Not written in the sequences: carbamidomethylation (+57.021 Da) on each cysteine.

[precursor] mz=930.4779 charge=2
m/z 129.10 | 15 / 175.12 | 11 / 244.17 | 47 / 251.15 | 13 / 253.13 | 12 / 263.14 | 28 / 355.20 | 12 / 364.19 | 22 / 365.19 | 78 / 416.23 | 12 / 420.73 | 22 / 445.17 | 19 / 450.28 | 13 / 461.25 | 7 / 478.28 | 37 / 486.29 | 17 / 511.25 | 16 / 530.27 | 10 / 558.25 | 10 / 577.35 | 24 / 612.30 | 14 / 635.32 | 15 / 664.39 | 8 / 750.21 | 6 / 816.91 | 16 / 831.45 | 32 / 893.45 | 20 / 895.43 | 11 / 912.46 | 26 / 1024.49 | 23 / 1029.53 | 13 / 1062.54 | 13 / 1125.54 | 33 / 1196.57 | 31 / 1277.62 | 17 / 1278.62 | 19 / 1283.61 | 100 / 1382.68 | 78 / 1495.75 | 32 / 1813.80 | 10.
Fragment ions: 1283.61 = y12, 1382.68 = y13, 365.19 = b3, 478.28 = b4, 1125.54 = y10, 1495.75 = y14, 1196.57 = y11, 577.35 = b5, 1024.49 = y9, 893.45 = y8, 816.91 = y15²⁺, 251.15 = int HL, 450.28 = a4, 175.12 = y1, 461.25 = b4-NH3
Assignment: LNHLVSATMSGVTTCLR (prob. 99%)
Mass error: +1.0 ppm
Explained intensity: 55%
Bonds covered: 9 of 16

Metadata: The sample is from Homo sapiens. Experimental condition: run type: fraction series; strain: Hep3B; material: cells; health: hepatocellular carcinoma; method: Q Exactive, data-dependent LC-MS/MS; fraction: fraction 20. Note that fragmentation was by HCD.